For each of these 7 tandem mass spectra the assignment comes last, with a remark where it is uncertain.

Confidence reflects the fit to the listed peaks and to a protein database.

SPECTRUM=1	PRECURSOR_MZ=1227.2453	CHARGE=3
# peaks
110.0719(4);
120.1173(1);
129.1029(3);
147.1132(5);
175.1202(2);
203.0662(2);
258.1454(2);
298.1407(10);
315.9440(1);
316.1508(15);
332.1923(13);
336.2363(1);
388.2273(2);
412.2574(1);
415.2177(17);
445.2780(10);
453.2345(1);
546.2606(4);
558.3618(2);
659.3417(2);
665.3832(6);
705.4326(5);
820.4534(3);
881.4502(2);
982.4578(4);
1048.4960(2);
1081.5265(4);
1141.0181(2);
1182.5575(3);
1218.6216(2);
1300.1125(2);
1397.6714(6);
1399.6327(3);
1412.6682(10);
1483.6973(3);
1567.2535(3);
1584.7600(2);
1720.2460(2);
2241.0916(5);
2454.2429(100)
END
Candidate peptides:
1) DSLVMLGEHVTTDAGTGC[+71.0371]VHTAPGHGEDDFIIGQK with an M+1 precursor (confidence 0.90)
Peak assignments: [(415.22, "b4"), (316.15, "b3"), (332.19, "y3"), (298.14, "b3-H2O"), (445.28, "y4"), (1412.67, "y13"), (705.43, "y6"), (147.11, "y1"), (1081.53, "b10"), (110.07, "imm H"), (546.26, "b5"), (982.46, "b9"), (129.10, "y1-H2O"), (1182.56, "b23(2+)"), (820.45, "y7"), (1483.70, "y14"), (1567.25, "y30(2+)"), (1141.02, "y22(2+)"), (258.15, "y2-NH3"), (1584.76, "y15"), (659.34, "b6"), (558.36, "y5"), (203.07, "b2"), (412.26, "int. IIGQ")]

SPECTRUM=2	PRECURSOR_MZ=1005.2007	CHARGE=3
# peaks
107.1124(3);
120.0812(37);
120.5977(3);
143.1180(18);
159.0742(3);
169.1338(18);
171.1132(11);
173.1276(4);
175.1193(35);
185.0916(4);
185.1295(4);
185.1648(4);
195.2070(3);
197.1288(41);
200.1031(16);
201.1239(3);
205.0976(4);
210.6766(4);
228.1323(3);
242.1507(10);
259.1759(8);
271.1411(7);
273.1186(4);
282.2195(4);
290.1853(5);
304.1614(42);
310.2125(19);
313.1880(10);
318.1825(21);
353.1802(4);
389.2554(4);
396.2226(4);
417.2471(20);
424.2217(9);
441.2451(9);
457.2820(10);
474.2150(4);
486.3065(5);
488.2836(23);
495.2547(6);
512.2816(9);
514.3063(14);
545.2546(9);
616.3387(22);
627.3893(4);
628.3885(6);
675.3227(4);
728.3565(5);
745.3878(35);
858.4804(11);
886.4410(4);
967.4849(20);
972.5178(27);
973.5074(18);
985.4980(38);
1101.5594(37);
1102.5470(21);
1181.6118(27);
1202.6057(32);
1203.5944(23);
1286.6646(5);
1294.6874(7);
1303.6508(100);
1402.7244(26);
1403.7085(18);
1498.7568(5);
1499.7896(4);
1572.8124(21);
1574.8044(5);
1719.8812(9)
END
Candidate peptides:
1) GIAQAAN[Deamidated]TTGVPVIFGIVTTENIEQAIER (confidence 0.95)
Peak assignments: [(1303.65, "y11"), (304.16, "y2"), (197.13, "int. VP"), (985.50, "b11"), (120.08, "imm F"), (1101.56, "y9"), (745.39, "y6"), (175.12, "y1"), (1202.61, "y10"), (1181.61, "b13"), (972.52, "y8"), (1402.72, "y12"), (488.28, "y4"), (616.34, "y5"), (318.18, "int. IFG"), (1572.81, "y14"), (967.48, "b11-H2O"), (417.25, "y3"), (310.21, "int. PVI"), (143.12, "a2"), (169.13, "int. VP-CO"), (200.10, "int. AQ"), (514.31, "int. PVIFG"), (858.48, "y7"), (171.11, "b2"), (313.19, "int. IAQ"), (242.15, "b3"), (457.28, "int. PVIF"), (512.28, "b6"), (441.25, "b5"), (424.22, "b5-NH3"), (1719.88, "y15"), (1294.69, "b14"), (271.14, "int. AQA"), (495.25, "b6-NH3"), (1498.76, "y13-NH3"), (728.36, "b8"), (185.13, "int. IA"), (886.44, "b10"), (627.39, "int. PVIFGI"), (353.18, "b4-NH3"), (205.10, "int. FG"), (173.13, "int. VT-CO"), (201.12, "int. VT")]

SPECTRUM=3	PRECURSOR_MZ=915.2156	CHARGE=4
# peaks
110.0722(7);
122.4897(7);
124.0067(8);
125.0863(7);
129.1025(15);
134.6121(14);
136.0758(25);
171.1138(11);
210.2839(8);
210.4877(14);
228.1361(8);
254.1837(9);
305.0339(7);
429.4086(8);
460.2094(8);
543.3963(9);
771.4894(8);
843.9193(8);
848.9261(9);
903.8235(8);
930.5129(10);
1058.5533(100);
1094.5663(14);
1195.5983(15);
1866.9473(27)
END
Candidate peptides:
1) KPYTLVNNYGPTENTVVATSAEIHPE[Methyl]EGSLSIGR (confidence 0.20)
2) KPYTLVNNYGPTENTVVATSAEIHPEE[Methyl]GSLSIGR (confidence 0.20)
The site of the modification is ambiguous.
Peak assignments (top candidate): [(1058.55, "y10"), (1866.95, "y18"), (136.08, "imm Y"), (1195.60, "y11"), (171.11, "int. VA"), (930.51, "b8"), (848.93, "y16(2+)"), (110.07, "imm H")]

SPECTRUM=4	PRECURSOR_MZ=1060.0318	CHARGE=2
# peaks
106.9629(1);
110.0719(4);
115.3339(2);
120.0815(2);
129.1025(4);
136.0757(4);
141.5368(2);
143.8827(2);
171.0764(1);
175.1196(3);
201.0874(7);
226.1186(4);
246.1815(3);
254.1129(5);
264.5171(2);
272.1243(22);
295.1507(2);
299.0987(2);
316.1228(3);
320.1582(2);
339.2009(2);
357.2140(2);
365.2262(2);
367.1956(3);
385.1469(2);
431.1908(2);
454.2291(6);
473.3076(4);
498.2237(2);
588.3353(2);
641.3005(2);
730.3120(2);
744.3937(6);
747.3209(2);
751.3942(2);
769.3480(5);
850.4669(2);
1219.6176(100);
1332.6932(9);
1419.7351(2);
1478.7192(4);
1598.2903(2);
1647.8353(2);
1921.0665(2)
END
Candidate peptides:
1) EAALSNNSIPE[Methyl]EVYDNLVK (confidence 0.45)
2) EAALSNNSIPEE[Methyl]VYDNLVK (confidence 0.45)
The site of the modification is ambiguous.
Peak assignments (top candidate): [(1219.62, "y10"), (272.12, "b3"), (1332.69, "y11"), (201.09, "b2"), (454.23, "b5-H2O"), (769.35, "b8-H2O"), (254.11, "b3-H2O"), (473.31, "y4"), (129.10, "y1-H2O"), (136.08, "imm Y"), (246.18, "y2"), (316.12, "int. SNN"), (367.20, "b4-H2O"), (850.47, "y7"), (1419.74, "y12"), (747.32, "int. PE[Methyl]EVYD"), (751.39, "y6"), (1647.84, "y14"), (588.34, "y5")]

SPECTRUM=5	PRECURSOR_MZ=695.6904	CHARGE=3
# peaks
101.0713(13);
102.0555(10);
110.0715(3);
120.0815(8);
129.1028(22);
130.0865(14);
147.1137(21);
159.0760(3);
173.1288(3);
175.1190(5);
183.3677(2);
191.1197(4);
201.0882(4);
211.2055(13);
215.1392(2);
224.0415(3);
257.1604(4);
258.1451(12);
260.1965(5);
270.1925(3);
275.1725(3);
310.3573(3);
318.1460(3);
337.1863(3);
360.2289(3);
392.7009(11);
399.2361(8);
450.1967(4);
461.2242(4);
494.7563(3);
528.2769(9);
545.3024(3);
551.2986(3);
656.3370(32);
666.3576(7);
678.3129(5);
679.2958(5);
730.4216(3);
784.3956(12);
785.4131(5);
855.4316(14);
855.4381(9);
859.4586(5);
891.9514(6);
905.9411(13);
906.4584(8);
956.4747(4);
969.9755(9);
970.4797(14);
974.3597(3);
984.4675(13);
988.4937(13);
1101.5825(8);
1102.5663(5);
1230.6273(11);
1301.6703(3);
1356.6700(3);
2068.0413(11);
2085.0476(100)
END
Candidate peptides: not identified

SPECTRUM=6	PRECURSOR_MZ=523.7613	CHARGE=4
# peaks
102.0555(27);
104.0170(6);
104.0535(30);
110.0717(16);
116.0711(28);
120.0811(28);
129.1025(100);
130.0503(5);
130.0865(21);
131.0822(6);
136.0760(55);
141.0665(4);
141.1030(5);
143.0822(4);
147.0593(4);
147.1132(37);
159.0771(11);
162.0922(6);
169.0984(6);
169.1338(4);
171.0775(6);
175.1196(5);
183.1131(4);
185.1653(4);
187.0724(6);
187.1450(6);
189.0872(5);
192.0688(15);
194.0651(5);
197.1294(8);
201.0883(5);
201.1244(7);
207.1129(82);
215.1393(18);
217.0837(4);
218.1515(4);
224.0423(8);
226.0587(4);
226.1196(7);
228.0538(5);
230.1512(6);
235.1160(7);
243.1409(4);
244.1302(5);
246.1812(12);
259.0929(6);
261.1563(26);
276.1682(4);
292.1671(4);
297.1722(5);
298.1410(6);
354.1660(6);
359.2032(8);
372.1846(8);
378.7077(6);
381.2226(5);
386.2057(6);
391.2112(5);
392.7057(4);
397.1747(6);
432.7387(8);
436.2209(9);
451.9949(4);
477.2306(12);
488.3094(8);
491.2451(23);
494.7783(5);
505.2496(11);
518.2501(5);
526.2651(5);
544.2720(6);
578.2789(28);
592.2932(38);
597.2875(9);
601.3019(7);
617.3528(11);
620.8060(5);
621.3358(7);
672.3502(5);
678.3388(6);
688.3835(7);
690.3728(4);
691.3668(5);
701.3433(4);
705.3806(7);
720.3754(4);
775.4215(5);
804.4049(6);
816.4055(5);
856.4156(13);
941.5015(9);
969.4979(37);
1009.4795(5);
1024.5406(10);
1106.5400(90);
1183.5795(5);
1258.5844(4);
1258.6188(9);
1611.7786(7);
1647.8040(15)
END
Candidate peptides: unknown

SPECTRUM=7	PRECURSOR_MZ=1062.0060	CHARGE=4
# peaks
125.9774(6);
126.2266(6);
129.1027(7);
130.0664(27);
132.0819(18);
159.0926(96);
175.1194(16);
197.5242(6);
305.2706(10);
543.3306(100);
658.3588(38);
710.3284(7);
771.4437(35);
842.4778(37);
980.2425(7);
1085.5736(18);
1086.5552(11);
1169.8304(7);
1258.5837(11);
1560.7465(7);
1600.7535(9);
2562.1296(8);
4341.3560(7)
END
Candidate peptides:
1) SDVKNDNTGDIVN[Deamidated]GGLPNGVENPYITSSDWGWAIDPTGLR (confidence 0.45)
Peak assignments: [(543.33, "y5"), (159.09, "imm W"), (658.36, "y6"), (842.48, "y8"), (771.44, "y7"), (1085.57, "y10"), (175.12, "y1"), (1258.58, "b12"), (1600.75, "b16"), (1560.75, "y14")]

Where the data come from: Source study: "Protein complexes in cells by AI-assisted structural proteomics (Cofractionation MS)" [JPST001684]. The sample was sourced from Bacillus subtilis subsp. subtilis str. 168. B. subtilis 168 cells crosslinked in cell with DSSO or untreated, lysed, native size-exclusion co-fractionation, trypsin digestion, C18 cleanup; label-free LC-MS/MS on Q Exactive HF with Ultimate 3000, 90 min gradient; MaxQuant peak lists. Protein cleavage by trypsin.